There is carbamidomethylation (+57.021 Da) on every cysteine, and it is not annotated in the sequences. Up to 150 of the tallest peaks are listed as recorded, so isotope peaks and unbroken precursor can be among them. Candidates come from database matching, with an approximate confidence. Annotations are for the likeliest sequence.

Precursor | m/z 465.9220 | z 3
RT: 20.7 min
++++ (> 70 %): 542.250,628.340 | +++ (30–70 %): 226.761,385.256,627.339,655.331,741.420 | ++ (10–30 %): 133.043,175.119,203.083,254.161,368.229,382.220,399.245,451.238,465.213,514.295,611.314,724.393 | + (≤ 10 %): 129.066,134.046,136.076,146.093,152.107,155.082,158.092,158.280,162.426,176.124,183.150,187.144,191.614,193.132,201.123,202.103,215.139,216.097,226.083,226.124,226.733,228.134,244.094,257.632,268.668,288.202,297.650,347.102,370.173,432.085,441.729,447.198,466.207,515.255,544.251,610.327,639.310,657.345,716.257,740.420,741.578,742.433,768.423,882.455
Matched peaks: 133.043 immonium C(cam) | 134.046 immonium C(cam)+i | 158.092 y1-NH3 | 175.119 y1 | 176.124 y1+i | 191.614 b3^2 | 193.132 y3^2 | 216.097 NE-CO internal | 226.083 NE-H2O internal | 228.134 LN internal | 244.094 NE internal | 254.161 b2 | 288.202 y2 | 368.229 y3-NH3 | 382.220 b3 | 385.256 y3 | 441.729 b7^2 | 514.295 y4 | 542.250 b4 | 610.327 y5-H2O | 611.314 b10^2 | 627.339 a5 | 628.340 y5 | 655.331 b5 | 724.393 y6-NH3 | 740.420 a6 | 741.420 y6 | 768.423 b6 | 882.455 b7
Proposed peptide: RPQCILNEPLR [almost certain]
PTMs: only the fixed ones | Formula: C59H102N20O17S | Error: -0.8 ppm | Share of listed intensity explained: 74% | Bond coverage: 9 of 10 | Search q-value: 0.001 | Precursor neutral mass: 1394.744 Da | Residues the ladder does not order: R1-P2

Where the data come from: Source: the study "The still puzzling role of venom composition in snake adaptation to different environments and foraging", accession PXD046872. Venoms from five sympatric pit viper species (Bothrocophias hyoprora, Bothrops taeniatus, Bothrops bilineatus smaragdinus, Bothrops brazili, Bothrops atrox) collected in the wild in the Amazon rainforest were compared. The aim was to see whether venom composition relates to arboreal versus terrestrial habitat or to species dispersal. Venom gland transcriptomes served as the database for shotgun proteomics of venoms pooled per species, each injected three times. Peptides were generated by digestion with trypsin. Instrument | Orbitrap Exploris 480.